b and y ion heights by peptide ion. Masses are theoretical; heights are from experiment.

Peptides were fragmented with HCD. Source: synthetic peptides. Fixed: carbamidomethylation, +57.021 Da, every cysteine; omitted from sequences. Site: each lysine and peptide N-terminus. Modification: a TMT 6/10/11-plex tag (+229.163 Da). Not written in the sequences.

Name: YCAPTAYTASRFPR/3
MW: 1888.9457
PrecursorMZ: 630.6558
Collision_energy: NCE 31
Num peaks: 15
175.119 33 y1
272.172 17 y2
393.234 17 b1
419.240 17 y3
553.264 33 b2
624.301 100 b3
633.833 33 y11++
669.352 17 y12++
736.364 33 b11++
749.367 67 y13++
809.898 17 b12++
822.402 50 b5
858.424 33 b13++
893.439 83 b6
1056.502 17 b7

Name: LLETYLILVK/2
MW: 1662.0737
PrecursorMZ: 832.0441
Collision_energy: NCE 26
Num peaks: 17
343.254 37 b1
376.276 100 y1
456.338 31 b2
475.344 40 y2
585.381 57 b3
588.428 47 y3
686.429 29 b4
701.512 35 y4
849.492 31 b5
962.576 34 b6
977.660 24 y6
1075.660 50 b7
1078.707 42 y7
1188.744 40 b8
1207.750 25 y8
1287.812 47 b9
1320.834 28 y9

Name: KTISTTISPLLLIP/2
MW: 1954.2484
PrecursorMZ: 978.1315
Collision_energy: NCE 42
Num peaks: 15
116.071 5 y1
229.155 2 y2
587.428 8 b1
602.389 39 b7++
645.905 100 b8++
688.476 5 b2
694.432 15 b9++
750.974 22 b10++
801.560 4 b3
807.516 2 b11++
888.592 5 b4
989.640 5 b5
1090.687 11 b6
1203.771 8 b7
1290.803 12 b8

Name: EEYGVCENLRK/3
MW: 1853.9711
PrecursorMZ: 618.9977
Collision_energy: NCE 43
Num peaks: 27
266.692 4 y2++
323.234 10 y3++
359.213 64 b1
376.276 100 y1
380.256 31 y4++
444.777 6 y5++
488.255 72 b2
524.792 5 y6++
532.377 3 y2
574.326 3 y7++
602.837 11 y8++
645.461 2 y3
651.319 26 b3
684.369 16 y9++
708.340 89 b4
740.359 5 b10++
748.890 13 y10++
759.504 4 y4
807.409 36 b5
888.546 3 y5
967.439 8 b6
1048.577 10 y6
1096.482 5 b7
1147.646 2 y7
1204.667 8 y8
1323.609 3 b9
1367.730 2 y9

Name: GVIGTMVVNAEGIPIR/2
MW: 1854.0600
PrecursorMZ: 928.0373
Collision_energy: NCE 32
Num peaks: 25
175.119 48 y1
287.192 35 b1
385.256 50 y3
386.260 100 b2
498.340 9 y4
499.344 71 b3
555.361 66 y5
556.366 35 b4
657.413 34 b5
755.441 11 y7
788.454 34 b6
869.484 20 y8
887.522 51 b7
968.552 27 y9
986.591 38 b8
1067.621 28 y10
1100.634 23 b9
1171.671 15 b10
1198.661 29 y11
1300.713 46 b11
1356.730 98 y13
1357.735 61 b12
1469.814 72 y14
1470.819 70 b13
1568.883 12 y15

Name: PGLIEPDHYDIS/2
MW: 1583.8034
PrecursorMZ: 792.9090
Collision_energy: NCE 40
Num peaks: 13
110.071 100 imm. H
219.134 2 y2
384.244 15 b2
497.328 56 b3
544.801 16 b8++
610.413 41 b4
626.332 1 b9++
634.283 1 y5
683.846 10 b10++
739.455 56 b5
836.508 2 b6
951.535 53 b7
1088.594 1 b8

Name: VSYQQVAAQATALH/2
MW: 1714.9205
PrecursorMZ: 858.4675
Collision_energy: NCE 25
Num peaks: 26
156.077 100 y1
269.161 36 y2
329.239 12 b1
340.198 16 y3
416.271 5 b2
441.246 15 y4
512.283 11 y5
579.334 6 b3
640.341 4 y6
707.393 8 b4
711.378 7 y7
782.416 7 y8
835.451 18 b5
881.484 4 y9
934.520 24 b6
1005.557 20 b7
1009.543 3 y10
1076.594 27 b8
1137.601 1 y11
1204.652 17 b9
1275.689 14 b10
1300.664 2 y12
1376.737 11 b11
1387.696 6 y13
1447.774 15 b12
1560.858 31 b13